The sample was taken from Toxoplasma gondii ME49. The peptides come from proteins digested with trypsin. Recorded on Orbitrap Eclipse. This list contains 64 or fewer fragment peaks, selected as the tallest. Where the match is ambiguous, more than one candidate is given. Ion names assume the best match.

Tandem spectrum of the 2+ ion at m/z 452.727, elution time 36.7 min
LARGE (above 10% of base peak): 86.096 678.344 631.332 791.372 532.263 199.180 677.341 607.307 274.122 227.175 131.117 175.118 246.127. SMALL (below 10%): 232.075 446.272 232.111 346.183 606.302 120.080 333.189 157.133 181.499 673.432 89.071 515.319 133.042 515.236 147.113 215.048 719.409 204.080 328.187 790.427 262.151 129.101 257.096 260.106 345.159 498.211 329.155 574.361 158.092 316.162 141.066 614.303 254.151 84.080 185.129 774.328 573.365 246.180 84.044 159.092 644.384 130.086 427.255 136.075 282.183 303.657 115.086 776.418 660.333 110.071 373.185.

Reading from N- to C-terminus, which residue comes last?
Arginine (R).

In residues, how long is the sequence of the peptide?
It has 7 residues.

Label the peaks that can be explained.
Imm-L/I 86.096
Imm-C(cam) 133.042
y1-NH3 158.092
Imm-W 159.092
y1 175.118
internal-C[+57.0215]V-CO 232.111
a2 246.127
internal-C[+57.0215]V 260.106
b2 274.122
y3-NH3 329.155
y3 346.183
y4-NH3 515.236
y4 532.263
y5-NH3 614.303
y5 631.332
y6-NH3 774.328

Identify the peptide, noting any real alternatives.
- IC[+57.0215]VWGNR 0.99

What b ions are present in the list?
b2.

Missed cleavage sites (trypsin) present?
Missed cleavages: none.

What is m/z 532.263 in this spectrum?
m/z 532.263 = y4; the last 4 residues (WGNR), charge 1+.

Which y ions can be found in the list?
y1, y3, y4 and y5.